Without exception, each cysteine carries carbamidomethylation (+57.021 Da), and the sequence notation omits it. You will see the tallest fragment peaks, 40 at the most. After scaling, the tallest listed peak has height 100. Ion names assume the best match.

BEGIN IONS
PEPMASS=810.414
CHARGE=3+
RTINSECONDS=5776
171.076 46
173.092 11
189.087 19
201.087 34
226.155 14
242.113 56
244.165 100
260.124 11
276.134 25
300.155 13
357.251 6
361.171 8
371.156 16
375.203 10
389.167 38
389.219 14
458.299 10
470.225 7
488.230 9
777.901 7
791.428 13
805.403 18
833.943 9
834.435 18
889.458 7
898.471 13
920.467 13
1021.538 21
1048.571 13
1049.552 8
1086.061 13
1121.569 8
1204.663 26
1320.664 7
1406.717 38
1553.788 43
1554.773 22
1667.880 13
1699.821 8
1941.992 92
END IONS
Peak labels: 171.076 is b2-H2O | 173.092 is TA internal | 189.087 is b2 | 201.087 is AE internal | 226.155 is y2-H2O | 242.113 is b3-H2O | 244.165 is y2 | 260.124 is b3 | 276.134 is FQ internal | 300.155 is AEV internal | 357.251 is y3 | 361.171 is a4 | 371.156 is b4-H2O | 375.203 is VFQ internal | 389.167 is b4 | 389.219 is FQL internal | 458.299 is y4 | 470.225 is b5-H2O | 488.230 is b5 | 791.428 is y7 | 833.943 is y15 2+ | 889.458 is y16-NH3 2+ | 920.467 is y8 | 1048.571 is y9 | 1204.663 is y11 | 1406.717 is y13 | 1553.788 is y14 | 1941.992 is y17
Best match: STAEVFQLFSDGVKEFGETLPK (confidence 0.99)
Mods: none
Chemical formula: C111H169N25O36
Monoisotopic mass: 2428.2162 Da
Explained intensity: 82%
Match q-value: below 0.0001
Protein match: FAD dependent oxidoreductase domain-containing protein (SMACR_02862, A0A8S8ZS38)
Location: 201-222
Protein's organism: Sordaria macrospora
Precursor neutral mass: 2428.220 Da
Order taken from the database: S1-T2, F6-Q7, S10-D11, G12-V13, F16-E18, P21-K22

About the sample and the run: Source organism: Sordaria macrospora. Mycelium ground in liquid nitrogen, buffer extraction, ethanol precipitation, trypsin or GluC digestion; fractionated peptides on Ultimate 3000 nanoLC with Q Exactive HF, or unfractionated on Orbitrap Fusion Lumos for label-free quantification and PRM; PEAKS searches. Conditions of this sample: strain: R19027 (wild type); genotype: wild type; genome: PRJNA391581; material: mycelium; time: 7 days; medium: BMM liquid medium; method: trypsin digestion, pH 8. Peptides were generated by digestion with trypsin.